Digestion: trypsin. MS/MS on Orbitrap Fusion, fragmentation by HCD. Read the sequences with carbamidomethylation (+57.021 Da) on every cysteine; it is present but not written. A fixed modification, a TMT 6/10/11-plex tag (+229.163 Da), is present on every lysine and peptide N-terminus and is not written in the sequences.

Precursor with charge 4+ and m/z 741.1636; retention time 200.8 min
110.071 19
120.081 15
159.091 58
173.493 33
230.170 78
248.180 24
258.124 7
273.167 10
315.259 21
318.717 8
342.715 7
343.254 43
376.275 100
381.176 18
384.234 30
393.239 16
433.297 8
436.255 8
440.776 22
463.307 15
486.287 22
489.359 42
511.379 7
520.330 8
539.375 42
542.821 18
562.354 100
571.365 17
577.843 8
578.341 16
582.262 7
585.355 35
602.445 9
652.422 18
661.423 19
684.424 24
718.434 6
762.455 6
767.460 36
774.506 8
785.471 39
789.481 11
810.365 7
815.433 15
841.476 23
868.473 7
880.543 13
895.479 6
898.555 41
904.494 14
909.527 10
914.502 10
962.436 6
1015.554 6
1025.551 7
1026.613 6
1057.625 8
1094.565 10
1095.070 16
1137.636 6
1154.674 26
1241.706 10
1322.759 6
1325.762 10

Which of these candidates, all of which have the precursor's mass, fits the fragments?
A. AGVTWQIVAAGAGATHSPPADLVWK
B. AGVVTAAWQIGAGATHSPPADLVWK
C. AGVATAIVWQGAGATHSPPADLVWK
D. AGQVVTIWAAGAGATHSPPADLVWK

D
Matched b and y ion counts: 11 for A, 11 for B, 12 for C and 15 for D.

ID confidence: 99%
Interpreted peaks: y1+ 376.275 | y2+ 562.354 | y3+ 661.423 | y4+ 774.506 | y7+ 1057.625 | y8+ 1154.674 | y8++ 577.843 | y9+ 1241.706 | y15++ 868.473 | b3+ 486.287 | b4+ 585.355 | b5+ 684.424 | b6+ 785.471 | b7+ 898.555 | b21++ 1094.565 | y2-NH3++ 273.167 | b6-H2O+ 767.460 | b7-H2O+ 880.543 | b17-H2O++ 895.479 | int. WA 258.124 | int. PPAD 381.176 | imm(H) 110.071 | imm(W) 159.091 | tag ion 230.170 | b21++ isotope 1095.070
Another precursor seems to contribute: LIDFLESGK [z=2] - y2+ 433.297 | y3+ 520.330 | b3+ 571.365 | b4+ 718.434 | y5+ 762.455 | y6+ 909.527 | y8+ 1137.636